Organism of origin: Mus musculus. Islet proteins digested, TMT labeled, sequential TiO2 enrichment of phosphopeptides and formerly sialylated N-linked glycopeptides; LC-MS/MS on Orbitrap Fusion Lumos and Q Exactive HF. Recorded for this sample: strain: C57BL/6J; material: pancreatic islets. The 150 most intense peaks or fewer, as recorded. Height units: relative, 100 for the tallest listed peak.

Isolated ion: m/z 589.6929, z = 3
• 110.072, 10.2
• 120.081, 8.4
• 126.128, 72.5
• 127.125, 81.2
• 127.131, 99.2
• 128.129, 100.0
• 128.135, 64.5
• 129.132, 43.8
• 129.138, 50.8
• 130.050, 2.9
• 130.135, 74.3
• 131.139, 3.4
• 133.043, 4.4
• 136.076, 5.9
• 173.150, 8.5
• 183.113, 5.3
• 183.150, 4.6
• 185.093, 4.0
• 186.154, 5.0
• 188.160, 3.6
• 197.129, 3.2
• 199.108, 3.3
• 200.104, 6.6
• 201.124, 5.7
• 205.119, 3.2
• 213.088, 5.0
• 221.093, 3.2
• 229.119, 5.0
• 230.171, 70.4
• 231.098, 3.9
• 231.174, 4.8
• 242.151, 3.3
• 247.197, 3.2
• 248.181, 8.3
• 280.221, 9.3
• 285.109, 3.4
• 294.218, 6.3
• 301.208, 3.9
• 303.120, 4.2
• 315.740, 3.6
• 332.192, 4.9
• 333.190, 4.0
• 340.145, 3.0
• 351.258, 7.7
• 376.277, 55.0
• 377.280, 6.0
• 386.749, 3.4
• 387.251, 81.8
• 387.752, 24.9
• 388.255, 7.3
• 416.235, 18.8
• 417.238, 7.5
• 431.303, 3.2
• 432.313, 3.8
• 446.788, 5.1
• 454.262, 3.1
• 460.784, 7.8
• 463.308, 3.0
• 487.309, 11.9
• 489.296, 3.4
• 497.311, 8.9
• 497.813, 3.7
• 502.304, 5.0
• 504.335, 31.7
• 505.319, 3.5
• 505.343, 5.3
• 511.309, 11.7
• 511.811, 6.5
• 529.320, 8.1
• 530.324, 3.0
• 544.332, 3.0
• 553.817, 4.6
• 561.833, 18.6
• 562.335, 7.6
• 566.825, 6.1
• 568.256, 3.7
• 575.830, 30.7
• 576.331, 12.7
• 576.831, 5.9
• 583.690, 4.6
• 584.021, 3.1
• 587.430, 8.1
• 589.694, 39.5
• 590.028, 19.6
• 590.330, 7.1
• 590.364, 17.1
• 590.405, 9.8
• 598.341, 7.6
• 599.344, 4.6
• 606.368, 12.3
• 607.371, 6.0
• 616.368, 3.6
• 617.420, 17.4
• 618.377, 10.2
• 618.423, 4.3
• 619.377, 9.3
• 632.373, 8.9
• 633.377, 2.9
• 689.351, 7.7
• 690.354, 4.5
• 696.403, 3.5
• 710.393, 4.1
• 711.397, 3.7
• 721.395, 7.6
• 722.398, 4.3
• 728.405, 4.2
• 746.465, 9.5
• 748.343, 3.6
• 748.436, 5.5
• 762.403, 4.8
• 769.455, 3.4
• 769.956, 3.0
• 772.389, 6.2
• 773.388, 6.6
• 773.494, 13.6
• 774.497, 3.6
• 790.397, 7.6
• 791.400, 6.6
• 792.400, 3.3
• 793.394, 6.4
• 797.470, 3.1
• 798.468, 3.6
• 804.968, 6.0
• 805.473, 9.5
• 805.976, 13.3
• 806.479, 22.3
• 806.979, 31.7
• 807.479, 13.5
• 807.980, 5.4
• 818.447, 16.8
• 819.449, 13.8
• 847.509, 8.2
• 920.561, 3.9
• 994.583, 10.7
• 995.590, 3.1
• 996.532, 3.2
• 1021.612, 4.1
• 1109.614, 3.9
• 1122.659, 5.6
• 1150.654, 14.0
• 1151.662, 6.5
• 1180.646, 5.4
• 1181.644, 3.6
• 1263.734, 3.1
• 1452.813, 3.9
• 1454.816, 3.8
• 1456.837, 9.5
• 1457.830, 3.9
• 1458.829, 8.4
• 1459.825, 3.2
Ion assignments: 126.128 reporter ion; 127.125 reporter ion; 127.131 reporter ion; 128.129 reporter ion; 128.135 reporter ion; 129.132 reporter ion; 129.138 reporter ion; 130.135 reporter ion; 131.139 reporter ion; 136.076 imm. Y; 230.171 cleaved tag; 231.174 cleaved tag isotope; 294.218 b1^2+; 376.277 y1; 377.280 y1 isotope; 387.251 y4^2+; 387.752 y4^2+ isotope; 388.255 y4^2+ 2nd isotope; 487.309 y2-NH3; 504.335 y2; 505.343 y2 isotope; 566.825 b5-H2O^2+; 575.830 b5^2+; 576.331 b5^2+ isotope; 576.831 b5^2+ 2nd isotope; 583.690 prec-H2O^3+; 584.021 prec-H2O^3+ isotope; 587.430 b1; 589.694 prec^3+; 590.028 prec^3+ isotope; 590.364 prec^3+ 2nd isotope; 617.420 y3; 618.423 y3 isotope; 632.373 b6^2+; 696.403 b7^2+; 773.494 y4; 774.497 y4 isotope; 847.509 b3-H2O; 994.583 b4; 995.590 b4 isotope; 1122.659 a5; 1150.654 b5; 1151.662 b5 isotope; 1180.646 y7; 1181.644 y7 isotope; 1263.734 b6
Possible identities:
  (tmt)-K(tmt)N(deam)YERLQK(tmt), 85%
  something else, 15%
Molecular formula: C71[13C]12H138N17[15N]3O21
Precursor error: -5.1 ppm
Share of listed intensity explained: 64%
From protein: Protein mono-ADP-ribosyltransferase PARP6 (Parp6, Q6P6P7)
Protein positions: 377-384
Observed mass: 1766.057 Da
Residues whose order the peaks leave open: N2-E4